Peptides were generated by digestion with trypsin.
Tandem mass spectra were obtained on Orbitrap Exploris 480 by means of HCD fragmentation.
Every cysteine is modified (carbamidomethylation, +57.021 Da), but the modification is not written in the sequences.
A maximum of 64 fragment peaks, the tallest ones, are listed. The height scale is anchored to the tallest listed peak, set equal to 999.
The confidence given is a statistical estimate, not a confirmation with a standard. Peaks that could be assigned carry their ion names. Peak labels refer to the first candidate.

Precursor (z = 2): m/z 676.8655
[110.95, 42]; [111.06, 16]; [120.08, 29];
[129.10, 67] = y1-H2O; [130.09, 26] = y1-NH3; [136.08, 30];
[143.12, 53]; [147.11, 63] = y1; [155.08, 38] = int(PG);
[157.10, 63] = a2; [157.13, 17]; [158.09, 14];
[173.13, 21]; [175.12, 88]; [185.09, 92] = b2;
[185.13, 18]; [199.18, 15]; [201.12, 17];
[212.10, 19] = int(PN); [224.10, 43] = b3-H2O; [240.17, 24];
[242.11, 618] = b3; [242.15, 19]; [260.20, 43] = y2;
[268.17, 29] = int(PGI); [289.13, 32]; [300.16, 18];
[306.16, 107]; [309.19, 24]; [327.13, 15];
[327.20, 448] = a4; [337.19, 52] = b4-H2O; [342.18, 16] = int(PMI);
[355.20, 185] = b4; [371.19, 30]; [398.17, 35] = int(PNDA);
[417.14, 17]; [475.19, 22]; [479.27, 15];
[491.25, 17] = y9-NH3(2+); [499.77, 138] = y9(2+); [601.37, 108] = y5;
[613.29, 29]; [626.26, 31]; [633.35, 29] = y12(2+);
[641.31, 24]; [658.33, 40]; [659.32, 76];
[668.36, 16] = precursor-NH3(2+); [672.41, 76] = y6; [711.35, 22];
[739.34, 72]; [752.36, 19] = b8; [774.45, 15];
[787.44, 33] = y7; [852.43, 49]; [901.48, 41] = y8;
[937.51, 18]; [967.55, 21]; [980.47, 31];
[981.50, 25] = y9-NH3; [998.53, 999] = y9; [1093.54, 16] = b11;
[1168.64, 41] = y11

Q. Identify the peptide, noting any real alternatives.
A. SPGIPNDAPMILK
Confidence: 99%

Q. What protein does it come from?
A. UDP-N-acetylmuramoylalanine--D-glutamate ligase (murD, A0A6N2X335, Bacteroides intestinalis), residues 69 to 81.

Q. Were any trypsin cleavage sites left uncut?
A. Missed cleavages: none.